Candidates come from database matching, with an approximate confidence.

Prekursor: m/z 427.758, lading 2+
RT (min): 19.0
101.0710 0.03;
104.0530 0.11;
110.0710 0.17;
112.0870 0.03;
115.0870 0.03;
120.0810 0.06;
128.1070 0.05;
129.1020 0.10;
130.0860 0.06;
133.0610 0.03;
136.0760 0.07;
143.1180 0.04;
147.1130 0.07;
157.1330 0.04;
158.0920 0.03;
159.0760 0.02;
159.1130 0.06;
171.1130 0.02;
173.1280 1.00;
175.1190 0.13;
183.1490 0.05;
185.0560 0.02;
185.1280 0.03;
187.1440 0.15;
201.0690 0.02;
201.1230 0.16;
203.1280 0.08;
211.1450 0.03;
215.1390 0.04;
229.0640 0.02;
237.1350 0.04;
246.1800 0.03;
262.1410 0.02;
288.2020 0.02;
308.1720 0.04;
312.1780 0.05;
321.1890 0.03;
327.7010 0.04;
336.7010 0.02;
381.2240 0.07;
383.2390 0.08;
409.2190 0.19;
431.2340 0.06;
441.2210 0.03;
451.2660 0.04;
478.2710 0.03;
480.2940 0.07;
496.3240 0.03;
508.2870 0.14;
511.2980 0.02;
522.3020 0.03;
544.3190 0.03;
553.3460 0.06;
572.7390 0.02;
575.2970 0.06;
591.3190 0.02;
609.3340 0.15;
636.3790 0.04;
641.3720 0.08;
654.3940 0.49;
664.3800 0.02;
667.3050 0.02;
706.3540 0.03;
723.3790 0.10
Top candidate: SITGLHVK (prob. 0.99)
Chemical formula: C38H67N11O11
Intensity explained: 61%
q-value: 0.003
From protein: Methoxy mycolic acid synthase MmaA3 (mmaA3, P0CH91)
Protein positions: 174-181
Organism: Mycobacterium tuberculosis
Observed mass: 853.501 Da
Order taken from the database: S1-I2
Peak annotations:
mz,ion
110.0710,immonium H
129.1020,y1-18
130.0860,y1-17
143.1180,internal GL-28
147.1130,y1
159.0760,internal TG
171.1130,internal GL
173.1280,a2
187.1440,internal IT-28
201.1230,b2
215.1390,internal IT
237.1350,internal HV
246.1800,y2
308.1720,internal GLH
327.7010,y6^2+
383.2390,y3
409.2190,internal TGLH
496.3240,y4
553.3460,y5
591.3190,b6-18
609.3340,b6
636.3790,y6-18
654.3940,y6

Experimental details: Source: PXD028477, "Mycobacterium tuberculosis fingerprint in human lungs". The study covers Homo sapiens and Mycobacterium tuberculosis H37Rv. The protease here was trypsin. Run on Q Exactive HF-X.